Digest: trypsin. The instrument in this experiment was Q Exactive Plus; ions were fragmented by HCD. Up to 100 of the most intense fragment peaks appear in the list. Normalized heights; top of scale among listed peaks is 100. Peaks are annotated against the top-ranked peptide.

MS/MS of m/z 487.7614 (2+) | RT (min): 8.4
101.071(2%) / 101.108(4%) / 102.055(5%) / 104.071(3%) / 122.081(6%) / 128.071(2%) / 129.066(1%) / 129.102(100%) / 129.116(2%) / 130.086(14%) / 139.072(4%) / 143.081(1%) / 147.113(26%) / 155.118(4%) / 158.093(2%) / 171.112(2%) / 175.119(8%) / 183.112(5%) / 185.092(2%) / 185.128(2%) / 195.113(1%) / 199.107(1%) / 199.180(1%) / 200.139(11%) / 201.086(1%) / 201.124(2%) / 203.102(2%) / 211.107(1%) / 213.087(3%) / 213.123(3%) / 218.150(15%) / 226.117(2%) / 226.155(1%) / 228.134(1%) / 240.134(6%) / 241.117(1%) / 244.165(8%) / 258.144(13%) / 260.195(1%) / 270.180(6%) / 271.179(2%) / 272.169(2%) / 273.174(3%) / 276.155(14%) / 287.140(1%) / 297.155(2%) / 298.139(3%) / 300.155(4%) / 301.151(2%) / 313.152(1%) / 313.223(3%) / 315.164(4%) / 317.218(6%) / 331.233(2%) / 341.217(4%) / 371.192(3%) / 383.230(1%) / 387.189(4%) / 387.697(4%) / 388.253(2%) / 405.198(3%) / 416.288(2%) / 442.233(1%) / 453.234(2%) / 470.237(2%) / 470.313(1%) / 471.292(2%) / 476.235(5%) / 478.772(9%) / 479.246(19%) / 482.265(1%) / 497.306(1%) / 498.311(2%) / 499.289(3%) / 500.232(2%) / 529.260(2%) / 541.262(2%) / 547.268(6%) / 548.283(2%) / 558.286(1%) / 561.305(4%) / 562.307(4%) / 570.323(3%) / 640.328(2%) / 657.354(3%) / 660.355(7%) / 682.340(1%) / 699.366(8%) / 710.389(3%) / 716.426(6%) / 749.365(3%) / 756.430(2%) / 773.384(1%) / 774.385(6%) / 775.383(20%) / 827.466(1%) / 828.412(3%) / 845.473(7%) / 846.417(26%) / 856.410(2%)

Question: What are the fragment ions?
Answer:
- y1 +K, 147.113
- y2 +E, 276.155
- y3 +E, 405.198
- y4 +A, 476.235
- y5 +A, 547.268
- y6 +L, 660.355
- y7 +D, 775.383
- y8 +A, 846.417
- b2 +KA, 200.139
- b3 +D, 315.164
- b5 +LA, 499.289
- b6 +A, 570.323
- b7 +E, 699.366
- b8 +E, 828.412
- y1-H2O, 129.102
- y1-NH3, 130.086
- y2-H2O, 258.144
- y3-H2O, 387.189
- y5-H2O, 529.260
- b2-NH3, 183.112
- b3-H2O, 297.155
- b3-NH3, 298.139
- b5-NH3, 482.265
- b7-NH3, 682.340
- a1, 101.108
- a5, 471.292
- prec-NH3(2+), 479.246
- internal-AA, 143.081
- internal-LA, 185.128
- internal-AE, 201.086
- internal-ADL, 300.155
- internal-ADLA, 371.192
- E immonium, 102.055

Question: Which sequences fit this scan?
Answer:
- KADLAAEEK 0.99

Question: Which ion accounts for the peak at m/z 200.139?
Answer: m/z 200.139 is labelled b2, which refers to the first 2 residues (KA), charge 1+.